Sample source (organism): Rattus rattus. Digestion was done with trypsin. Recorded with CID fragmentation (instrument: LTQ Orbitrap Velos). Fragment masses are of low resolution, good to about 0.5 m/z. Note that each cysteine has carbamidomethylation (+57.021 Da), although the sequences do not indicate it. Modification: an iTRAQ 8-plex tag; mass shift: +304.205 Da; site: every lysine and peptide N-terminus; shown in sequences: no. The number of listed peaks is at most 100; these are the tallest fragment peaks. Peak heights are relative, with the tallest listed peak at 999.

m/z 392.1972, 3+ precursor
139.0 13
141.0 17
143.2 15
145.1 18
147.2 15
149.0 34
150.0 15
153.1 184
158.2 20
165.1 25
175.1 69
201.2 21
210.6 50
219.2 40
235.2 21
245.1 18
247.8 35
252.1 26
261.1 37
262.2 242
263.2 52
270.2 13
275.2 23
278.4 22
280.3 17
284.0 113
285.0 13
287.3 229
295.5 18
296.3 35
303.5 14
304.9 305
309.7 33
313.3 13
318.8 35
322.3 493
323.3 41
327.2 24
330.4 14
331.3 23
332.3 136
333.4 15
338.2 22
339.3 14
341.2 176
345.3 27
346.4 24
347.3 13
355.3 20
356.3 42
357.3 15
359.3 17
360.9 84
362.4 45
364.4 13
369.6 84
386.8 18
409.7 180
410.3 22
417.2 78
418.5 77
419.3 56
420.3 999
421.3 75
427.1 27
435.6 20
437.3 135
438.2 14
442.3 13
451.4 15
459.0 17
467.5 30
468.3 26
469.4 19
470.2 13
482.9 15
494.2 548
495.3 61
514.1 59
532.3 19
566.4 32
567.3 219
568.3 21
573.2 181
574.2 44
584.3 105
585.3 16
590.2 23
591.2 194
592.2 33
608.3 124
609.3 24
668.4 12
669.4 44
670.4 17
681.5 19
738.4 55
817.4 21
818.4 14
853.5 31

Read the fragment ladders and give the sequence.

The neutral mass of the precursor (m/z 392.1972, 3+) is 1173.570 Da.

y ions: C-terminus first, starting mass water plus a proton (19.018):
y1 175.1: +156.1 = R
y2 322.3: +147.2 = F
y3 437.3: +115.0 = D
y4 494.2: +56.9 = G
y5 608.3: +114.1 = N
Last y ion to whole peptide (MH+): 566.3 = a gap (could be D + F, or D + M(+15.99), or M + M, or V + Y, after taking off the terminal +304.21, in either order)

The b-ion series, read from the N-terminus, with a start of 1.007 (one proton):
b1 420.3: +419.3 = D with the terminal +304.21
b2 567.3: +147.0 = F
b4 738.4: +171.1 = a gap (could be G + N, in either order)
b5 853.5: +115.1 = D
Last b ion to whole peptide (MH+, less water): 303.1 = a gap (could be F + R, or M(+15.99) + R, in either order)

The matching sequence is DFNGDFR, which has a calculated mass of 1173.572 Da.

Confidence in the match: near certain
Peak annotations: y1 (175.1), y4²⁺ (247.8), y5²⁺ (304.9), y2 (322.3), b3²⁺ (341.2), b4-H2O²⁺ (360.9), b1 (420.3), b1 iso1 (421.3), y3 (437.3), y3 iso1 (438.2), y4 (494.2), y4 iso1 (495.3), b2 (567.3), b2 iso1 (568.3), y5-NH3 (591.2), y5-NH3 iso1 (592.2), y5 (608.3), y5 iso1 (609.3), b4 (738.4), b5 (853.5)